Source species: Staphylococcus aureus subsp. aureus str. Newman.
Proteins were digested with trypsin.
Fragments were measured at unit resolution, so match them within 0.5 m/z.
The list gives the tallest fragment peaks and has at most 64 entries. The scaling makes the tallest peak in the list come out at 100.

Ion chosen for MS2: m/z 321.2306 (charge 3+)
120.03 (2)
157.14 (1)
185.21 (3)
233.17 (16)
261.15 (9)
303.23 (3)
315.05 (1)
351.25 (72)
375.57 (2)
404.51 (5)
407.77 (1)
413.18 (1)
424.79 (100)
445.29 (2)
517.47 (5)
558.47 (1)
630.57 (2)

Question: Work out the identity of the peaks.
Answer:
517.47 y4
630.57 y5
351.25 y6^2
424.79 y7^2
261.15 b2
558.47 b5
233.17 a2

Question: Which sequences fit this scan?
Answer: LFALLIK[+8.0142]K[+8.0142] (99%)

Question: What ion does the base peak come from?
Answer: m/z 424.79, ion y7^2, the last 7 residues (FALLIKK), charge 2+.